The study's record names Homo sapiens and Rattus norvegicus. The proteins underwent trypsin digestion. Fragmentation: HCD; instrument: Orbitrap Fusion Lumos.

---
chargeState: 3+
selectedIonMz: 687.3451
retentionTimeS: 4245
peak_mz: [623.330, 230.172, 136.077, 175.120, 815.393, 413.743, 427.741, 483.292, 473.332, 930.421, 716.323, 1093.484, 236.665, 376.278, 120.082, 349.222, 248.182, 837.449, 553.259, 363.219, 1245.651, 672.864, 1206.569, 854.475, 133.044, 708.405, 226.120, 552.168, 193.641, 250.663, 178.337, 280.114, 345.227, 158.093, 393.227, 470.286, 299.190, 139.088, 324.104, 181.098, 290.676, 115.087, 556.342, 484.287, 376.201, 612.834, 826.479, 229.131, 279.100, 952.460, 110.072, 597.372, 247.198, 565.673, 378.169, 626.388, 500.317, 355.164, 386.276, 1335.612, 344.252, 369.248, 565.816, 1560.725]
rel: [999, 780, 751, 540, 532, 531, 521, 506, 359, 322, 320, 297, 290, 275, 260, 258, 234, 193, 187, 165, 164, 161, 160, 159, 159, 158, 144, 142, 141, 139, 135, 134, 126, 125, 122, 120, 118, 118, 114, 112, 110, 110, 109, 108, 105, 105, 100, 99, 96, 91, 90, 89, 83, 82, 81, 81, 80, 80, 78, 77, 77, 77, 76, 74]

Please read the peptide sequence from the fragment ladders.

Precursor (3+) at m/z 687.3451: neutral mass 2059.013 Da.

y series, C-terminal residue first, counted from water plus a proton (19.018):
y1 175.120: +156.102 = R
y3 393.227: +218.107 = maybe A + F; order not shown
y4 553.259: +160.032 = C(+57.02)
y5 716.323: +163.064 = Y
y6 815.393: +99.070 = V
y7 930.421: +115.028 = D
y8 1093.484: +163.063 = Y
y9 1206.569: +113.085 = L/I
y10 1335.612: +129.043 = E
y12 1560.725: +225.113 = maybe P + Q; order not shown
How far from the last y ion to MH+? 499.30 = maybe N + R, after taking off the terminal +229.16; order not shown

The b-ion series, read from the N-terminus, with a start of 1.007 (one proton):
b1 386.276: +385.269 = R with the terminal +229.16
b2 500.317: +114.041 = N
b3 597.372: +97.055 = P
b5 854.475: +257.103 = maybe A + W, or C(+57.02) + P, or E + Q; order not shown
b 1245.651: +391.176 = an unresolved gap

From b 597.372, y 1335.612 and the neutral mass: 128.04 = Q

Reading, N- to C-terminus: [TMT6plex]-RNPQELYDVYC[Carbamidomethyl]<gap 218.107>R (unresolved stretches are given as masses). Leu and Ile weigh the same, so both are written L.

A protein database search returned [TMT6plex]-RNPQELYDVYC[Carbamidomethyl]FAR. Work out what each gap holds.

218.107 = FA (calculated 218.106)
Total: 2059.015 Da calculated, 2059.013 Da from the precursor.

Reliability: firm, 99%
What each peak is:
623.33 b8++
230.17 tag ion
136.08 imm Y
175.12 y1
815.39 y6
427.74 b5++
483.29 b2-NH3
930.42 y7
716.32 y5
1093.48 y8
120.08 imm F
837.45 b5-NH3
553.26 y4
363.22 b4++
1245.65 b8
672.86 b9++
1206.57 y9
854.48 b5
133.04 imm C(cam)
708.41 b4-NH3
226.12 internal PQ
193.64 b1++
250.66 b2++
158.09 y1-NH3
393.23 y3
299.19 b3++
324.10 internal YC[Carbamidomethyl]
290.68 b3-NH3++
484.29 b6++
376.20 y3-NH3
826.48 a5
229.13 y2-NH3
279.10 internal YD
597.37 b3
378.17 internal YDV
500.32 b2
355.16 internal PQE
386.28 b1
1335.61 y10
565.82 b7++
1560.73 y12